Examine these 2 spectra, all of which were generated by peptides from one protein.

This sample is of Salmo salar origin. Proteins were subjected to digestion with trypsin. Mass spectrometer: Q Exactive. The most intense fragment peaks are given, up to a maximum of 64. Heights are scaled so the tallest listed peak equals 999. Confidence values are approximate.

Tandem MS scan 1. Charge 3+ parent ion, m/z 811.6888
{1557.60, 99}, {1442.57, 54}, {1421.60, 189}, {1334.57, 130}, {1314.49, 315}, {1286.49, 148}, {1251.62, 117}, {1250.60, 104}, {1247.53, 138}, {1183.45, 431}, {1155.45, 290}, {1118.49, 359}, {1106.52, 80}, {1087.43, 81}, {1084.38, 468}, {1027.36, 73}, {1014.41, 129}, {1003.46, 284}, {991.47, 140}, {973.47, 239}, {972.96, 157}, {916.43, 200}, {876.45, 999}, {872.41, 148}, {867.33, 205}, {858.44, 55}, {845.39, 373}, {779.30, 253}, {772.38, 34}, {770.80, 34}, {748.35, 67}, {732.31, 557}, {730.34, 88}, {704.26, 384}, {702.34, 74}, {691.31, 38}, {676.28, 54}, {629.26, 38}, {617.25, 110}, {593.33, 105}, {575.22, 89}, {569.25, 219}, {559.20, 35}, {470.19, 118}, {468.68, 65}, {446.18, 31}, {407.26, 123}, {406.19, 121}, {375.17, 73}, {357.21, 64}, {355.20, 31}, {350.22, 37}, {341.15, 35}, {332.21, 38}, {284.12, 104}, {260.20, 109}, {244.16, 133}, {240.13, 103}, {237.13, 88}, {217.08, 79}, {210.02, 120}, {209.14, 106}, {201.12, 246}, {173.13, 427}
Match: REC(cam)EEYC(cam)GVMKDPGEGEFLK
Probability correct: 0.99
Ion assignments:
{1557.60, 99} [b12], {1442.57, 54} [b11], {1421.60, 189} [?], {1334.57, 130} [?], {1314.49, 315} [b10], {1286.49, 148} [a10], {1251.62, 117} [?], {1250.60, 104} [y11], {1247.53, 138} [?], {1183.45, 431} [b9], {1155.45, 290} [a9], {1118.49, 359} [?], {1106.52, 80} [?], {1087.43, 81} [b18²⁺], {1084.38, 468} [b8], {1027.36, 73} [b7], {1014.41, 129} [?], {1003.46, 284} [?], {991.47, 140} [y9], {973.47, 239} [?], {972.96, 157} [?], {916.43, 200} [?], {876.45, 999} [y8], {872.41, 148} [?], {867.33, 205} [b6], {858.44, 55} [y8-H2O], {845.39, 373} [?], {779.30, 253} [?], {772.38, 34} [?], {770.80, 34} [b12-NH3²⁺], {748.35, 67} [?], {732.31, 557} [?], {730.34, 88} [?], {704.26, 384} [b5], {702.34, 74} [?], {691.31, 38} [?], {676.28, 54} [?], {629.26, 38} [?], {617.25, 110} [internal PGEGEF], {593.33, 105} [y5], {575.22, 89} [b4], {569.25, 219} [?], {559.20, 35} [?], {470.19, 118} [?], {468.68, 65} [?], {446.18, 31} [b3], {407.26, 123} [y3], {406.19, 121} [?], {375.17, 73} [internal MKD], {357.21, 64} [?], {355.20, 31} [?], {350.22, 37} [?], {341.15, 35} [internal PGEG], {332.21, 38} [?], {284.12, 104} [internal PGE], {260.20, 109} [y2], {244.16, 133} [?], {240.13, 103} [?], {237.13, 88} [?], {217.08, 79} [?], {210.02, 120} [?], {209.14, 106} [?], {201.12, 246} [?], {173.13, 427} [?]

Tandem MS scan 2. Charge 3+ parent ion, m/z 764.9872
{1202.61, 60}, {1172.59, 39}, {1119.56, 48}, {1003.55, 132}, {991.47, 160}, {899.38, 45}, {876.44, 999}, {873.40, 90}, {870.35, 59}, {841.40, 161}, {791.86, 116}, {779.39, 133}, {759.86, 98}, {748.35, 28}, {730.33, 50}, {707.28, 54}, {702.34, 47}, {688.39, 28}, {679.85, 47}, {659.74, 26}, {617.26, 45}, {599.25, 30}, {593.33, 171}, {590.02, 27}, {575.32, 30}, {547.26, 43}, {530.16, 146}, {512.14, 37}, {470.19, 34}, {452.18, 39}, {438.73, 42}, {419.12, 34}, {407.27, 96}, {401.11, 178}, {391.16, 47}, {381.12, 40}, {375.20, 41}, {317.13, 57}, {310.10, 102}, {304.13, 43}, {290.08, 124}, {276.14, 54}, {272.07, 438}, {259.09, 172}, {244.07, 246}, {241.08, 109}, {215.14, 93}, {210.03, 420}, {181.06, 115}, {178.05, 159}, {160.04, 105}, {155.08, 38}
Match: EC(cam)EEYC(cam)GVM(ox)KDPGEGEFLK
Probability correct: 0.99
Ion assignments:
{1202.61, 60} [y11-CH4SO], {1172.59, 39} [?], {1119.56, 48} [y10], {1003.55, 132} [?], {991.47, 160} [y9], {899.38, 45} [?], {876.44, 999} [y8], {873.40, 90} [y15²⁺], {870.35, 59} [?], {841.40, 161} [y15-CH4SO²⁺], {791.86, 116} [y14²⁺], {779.39, 133} [y7], {759.86, 98} [y14-CH4SO²⁺], {748.35, 28} [?], {730.33, 50} [?], {707.28, 54} [?], {702.34, 47} [?], {688.39, 28} [?], {679.85, 47} [?], {659.74, 26} [?], {617.26, 45} [internal PGEGEF], {599.25, 30} [?], {593.33, 171} [y5], {590.02, 27} [?], {575.32, 30} [y5-H2O], {547.26, 43} [?], {530.16, 146} [b4-H2O], {512.14, 37} [?], {470.19, 34} [internal PGEGE], {452.18, 39} [?], {438.73, 42} [y8²⁺], {419.12, 34} [b3], {407.27, 96} [y3], {401.11, 178} [b3-H2O], {391.16, 47} [internal M(ox)KD], {381.12, 40} [internal YC(cam)G], {375.20, 41} [?], {317.13, 57} [internal C(cam)GV], {310.10, 102} [?], {304.13, 43} [internal GVM(ox)], {290.08, 124} [b2], {276.14, 54} [internal M(ox)K], {272.07, 438} [b2-H2O], {259.09, 172} [internal EE], {244.07, 246} [?], {241.08, 109} [internal EE-H2O], {215.14, 93} [?], {210.03, 420} [?], {181.06, 115} [?], {178.05, 159} [?], {160.04, 105} [?], {155.08, 38} [internal PG]

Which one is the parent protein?
Protein AMBP (LOC100136563, A0A1S3LTS1).

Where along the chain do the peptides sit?
RECEEYCGVMKDPGEGEFLK (335-354), ECEEYCGVMKDPGEGEFLK (336-354).

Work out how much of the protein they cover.
The covered part amounts to 20 of 356 residues (6%).